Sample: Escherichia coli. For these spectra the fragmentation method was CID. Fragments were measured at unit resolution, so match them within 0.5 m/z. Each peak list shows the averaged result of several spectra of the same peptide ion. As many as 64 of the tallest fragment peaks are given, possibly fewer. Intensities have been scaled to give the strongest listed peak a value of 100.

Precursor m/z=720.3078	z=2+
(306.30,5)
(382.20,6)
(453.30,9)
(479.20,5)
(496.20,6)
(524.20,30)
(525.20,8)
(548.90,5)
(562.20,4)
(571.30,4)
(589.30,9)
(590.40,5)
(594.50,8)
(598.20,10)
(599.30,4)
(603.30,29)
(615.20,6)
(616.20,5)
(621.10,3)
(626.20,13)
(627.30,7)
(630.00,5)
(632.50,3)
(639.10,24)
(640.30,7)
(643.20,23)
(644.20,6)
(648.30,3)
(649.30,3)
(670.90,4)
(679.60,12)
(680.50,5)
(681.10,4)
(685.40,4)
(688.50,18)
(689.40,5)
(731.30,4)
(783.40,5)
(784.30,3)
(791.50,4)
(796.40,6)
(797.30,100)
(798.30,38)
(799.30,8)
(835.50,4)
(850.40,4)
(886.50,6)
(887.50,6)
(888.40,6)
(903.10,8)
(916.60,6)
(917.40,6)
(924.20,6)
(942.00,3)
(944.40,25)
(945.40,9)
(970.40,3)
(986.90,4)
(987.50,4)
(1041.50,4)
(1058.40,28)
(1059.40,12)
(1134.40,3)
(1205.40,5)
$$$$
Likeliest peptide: YAM(+15.99)NFSADAFMR [high, 99%]
Mods: oxidation on M3; Molecular formula: C63H90N16O19S2; Cleavages seen: 7 of 11; Protein's organism: Escherichia coli; Order not shown by the fragments: Y1-A2, S6-D8, M11-R12
Ion assignments:
| m/z | ion |
|---|---|
| 797.30 | y7 |
| 798.30 | y7 isotope |
| 524.20 | y4 |
| 603.30 | y10(2+) |
| 1058.40 | y9 |
| 944.40 | y8 |
| 639.10 | y5 or y11(2+) |
| 643.20 | b5 |
| 626.20 | b5-NH3 |
| 1059.40 | y9 isotope |
| 453.30 | y3 |
| 945.40 | y8 isotope |
| 525.20 | y4 isotope |
| 627.30 | b5-NH3 isotope |
| 644.20 | b5 isotope |
| 496.20 | b4 |
| 382.20 | b3 |
| 615.20 | a5 |
| 479.20 | b4-NH3 |
| 1205.40 | y10 |
| 1134.40 | b10 |
| 970.40 | b9-NH3 |